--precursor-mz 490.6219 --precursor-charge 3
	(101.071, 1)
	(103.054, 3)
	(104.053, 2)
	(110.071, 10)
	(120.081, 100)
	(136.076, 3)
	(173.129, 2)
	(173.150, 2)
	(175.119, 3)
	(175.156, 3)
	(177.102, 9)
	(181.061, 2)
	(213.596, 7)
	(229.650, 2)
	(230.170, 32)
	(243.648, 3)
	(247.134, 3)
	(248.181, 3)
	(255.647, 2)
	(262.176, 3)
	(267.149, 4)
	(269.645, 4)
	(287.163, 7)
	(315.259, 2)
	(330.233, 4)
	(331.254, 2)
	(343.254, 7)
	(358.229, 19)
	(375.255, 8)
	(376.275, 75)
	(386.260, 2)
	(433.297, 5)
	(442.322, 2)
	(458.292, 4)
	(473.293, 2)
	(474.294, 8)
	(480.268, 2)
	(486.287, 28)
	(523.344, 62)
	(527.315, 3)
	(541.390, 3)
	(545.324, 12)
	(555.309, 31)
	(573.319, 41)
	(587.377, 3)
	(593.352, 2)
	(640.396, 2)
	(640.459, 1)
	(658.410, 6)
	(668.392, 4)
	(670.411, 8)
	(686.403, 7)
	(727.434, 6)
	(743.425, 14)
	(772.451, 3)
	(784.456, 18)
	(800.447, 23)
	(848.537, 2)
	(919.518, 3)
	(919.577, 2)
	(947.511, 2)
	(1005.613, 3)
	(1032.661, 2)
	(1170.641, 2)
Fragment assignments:
376.275 → y1 +K(tmt)
523.344 → y2 +F
262.176 → y2 2+
670.411 → y3 +F
727.434 → y4 +G
784.456 → y5 +G
358.229 → b1 +(tmt)-Q
486.287 → b2 +Q
573.319 → b3 +S
686.403 → b4 +L
743.425 → b5 +G
800.447 → b6 +G
947.511 → b7 +F
555.309 → b3-H2O
668.392 → b4-H2O
330.233 → a1
458.292 → a2
545.324 → a3
658.410 → a4
772.451 → a6
919.518 → a7
101.071 → imm Q
120.081 → imm F
230.170 → whole tag
Putative peptide: (tmt)-QQSLGGFFK(tmt)
Posterior probability: 99%
Modified residues: a TMT 6/10/11-plex tag on the N-terminus and a TMT 6/10/11-plex tag on K9 | Elemental formula: C63[13C]8H110N14[15N]2O17 | Backbone bonds with an ion: 8 of 8 | Residues the ladder does not order: none

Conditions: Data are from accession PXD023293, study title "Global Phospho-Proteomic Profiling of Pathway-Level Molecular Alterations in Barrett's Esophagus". The specimen is from Homo sapiens. Sample conditions: material: esophageal biopsy; multiplexed: Barrett's esophagus, paired adjacent normal and non-Barrett's control biopsies. Cleavage enzyme: trypsin. Instrument: Q Exactive HF-X. Processing: isotope clusters collapsed and converted to charge 1; other peaks left as measured.